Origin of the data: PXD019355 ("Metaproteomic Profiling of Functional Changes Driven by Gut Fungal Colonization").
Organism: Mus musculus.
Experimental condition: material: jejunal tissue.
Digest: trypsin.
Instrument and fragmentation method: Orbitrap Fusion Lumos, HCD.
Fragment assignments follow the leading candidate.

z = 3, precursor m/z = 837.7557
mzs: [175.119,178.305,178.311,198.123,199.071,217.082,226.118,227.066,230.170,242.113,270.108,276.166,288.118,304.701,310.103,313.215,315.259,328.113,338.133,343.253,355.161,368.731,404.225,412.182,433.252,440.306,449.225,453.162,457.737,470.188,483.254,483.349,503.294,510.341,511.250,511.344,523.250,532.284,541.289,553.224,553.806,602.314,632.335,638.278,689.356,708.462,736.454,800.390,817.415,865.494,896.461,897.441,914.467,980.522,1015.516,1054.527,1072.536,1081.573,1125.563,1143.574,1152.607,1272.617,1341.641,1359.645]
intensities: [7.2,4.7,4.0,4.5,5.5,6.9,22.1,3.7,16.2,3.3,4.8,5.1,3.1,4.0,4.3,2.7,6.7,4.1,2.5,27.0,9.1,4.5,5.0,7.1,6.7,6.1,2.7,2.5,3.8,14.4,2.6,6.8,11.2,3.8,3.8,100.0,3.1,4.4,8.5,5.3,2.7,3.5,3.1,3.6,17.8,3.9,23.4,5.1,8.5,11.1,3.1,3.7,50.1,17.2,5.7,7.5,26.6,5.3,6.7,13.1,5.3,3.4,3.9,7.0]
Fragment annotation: y1+ (175.119), y2+ (276.166), y3+ (404.225), y4+ (503.294), y5+ (632.335), y6+ (689.356), y7+ (817.415), y8+ (914.467), y8++ (457.737), y9+ (1015.516), y10+ (1072.536), y11+ (1143.574), y12+ (1272.617), y13+ (1359.645), b1+ (343.253), b2+ (440.306), b3+ (511.344), b5+ (736.454), b6+ (865.494), b7+ (980.522), b8+ (1081.573), b9+ (1152.607), y7-NH3+ (800.390), y8-H2O+ (896.461), y8-NH3+ (897.441), y8-NH3++ (449.225), y10-H2O+ (1054.527), y11-H2O+ (1125.563), y13-H2O+ (1341.641), a1+ (315.259), a3+ (483.349), a5+ (708.462), internal-PQ-CO (198.123), internal-DT-H2O (199.071), internal-DT (217.082), internal-PQ (226.118), internal-DTA-H2O (270.108), internal-DTA (288.118), internal-PQE (355.161), internal-PQGE (412.182), internal-PQED (470.188), internal-PQGEV (511.250), internal-PAPQE (523.250), internal-PAPQED (638.278), intact tag (230.170)
Interpretation: [+229.1629]-LPAPQEDTASEAGTPQGEVQTR, 0.99
Modifications: a TMT 6/10/11-plex tag on the N-terminus | Elemental formula: C102[13C]4H172N29[15N]O40 | Calculated mass: 2510.2452 Da | Intensity explained: 87% | Backbone bonds with an ion: 20 of 21 | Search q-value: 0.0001 | Protein match: RNA-binding protein Raly (Raly, Q64012) | Protein positions: 261-282 | Protein's organism: Mus musculus | Residues the ladder does not order: P4-Q5